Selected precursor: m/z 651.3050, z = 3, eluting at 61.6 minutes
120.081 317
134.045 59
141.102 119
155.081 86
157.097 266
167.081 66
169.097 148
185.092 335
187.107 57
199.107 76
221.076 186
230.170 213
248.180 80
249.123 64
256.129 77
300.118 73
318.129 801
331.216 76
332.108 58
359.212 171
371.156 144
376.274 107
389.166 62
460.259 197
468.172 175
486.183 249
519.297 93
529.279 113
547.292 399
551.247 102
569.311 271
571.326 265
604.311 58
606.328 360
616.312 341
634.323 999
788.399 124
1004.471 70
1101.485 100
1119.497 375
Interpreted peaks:
134.045 → y_1+ +D
221.076 → y_2+ +S
318.129 → y_3+ +P
389.166 → y_4+ +A
359.212 → b_1+ +[+229.1629]-E
460.259 → b_2+ +T
547.292 → b_3+ +S
634.323 → b_4+ +S
788.399 → b_6+ +PG
1004.471 → b_8+ +TD
1119.497 → b_9+ +D
300.118 → y_3-H2O+
371.156 → y_4-H2O+
529.279 → b_3-H2O+
616.312 → b_4-H2O+
1101.485 → b_9-H2O+
331.216 → a_1+
519.297 → a_3+
606.328 → a_4+
141.102 → internal-PA-CO
155.081 → internal-PG
157.097 → internal-SP-CO
167.081 → internal-SP-H2O
169.097 → internal-PA
185.092 → internal-SP
199.107 → internal-TP
249.123 → internal-FT
256.129 → internal-PGT
332.108 → internal-TDD
486.183 → internal-PGTDD
120.081 → imm. F
230.170 → intact tag
Best hit: [+229.1629]-ETSSPGTDDVFTPAPSD
Certainty: very strong, 99%
Other contenders: none close
Modifications: a TMT 6/10/11-plex tag on the N-terminus; Molecular formula: C80[13C]4H127N18[15N]O34; Monoisotopic mass: 1950.8897 Da; Matched intensity: 86%; Protein match: Sodium/hydrogen exchanger 1 (SLC9A1, P19634); Termini: one end was not made by the enzyme; Residues the ladder does not order: P5-G6, T7-D8, V10-P13

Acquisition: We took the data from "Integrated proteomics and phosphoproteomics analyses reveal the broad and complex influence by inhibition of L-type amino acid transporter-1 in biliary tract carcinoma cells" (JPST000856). Taxonomy: Homo sapiens. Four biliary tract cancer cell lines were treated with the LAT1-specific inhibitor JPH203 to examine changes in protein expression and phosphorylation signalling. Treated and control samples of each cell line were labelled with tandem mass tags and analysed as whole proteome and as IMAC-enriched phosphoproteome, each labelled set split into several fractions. Experimental condition: strain: KKU-213; material: biliary tract cancer cells; extract: IMAC phosphopeptide enrichment. Protein cleavage by trypsin. Instrument used: Q Exactive.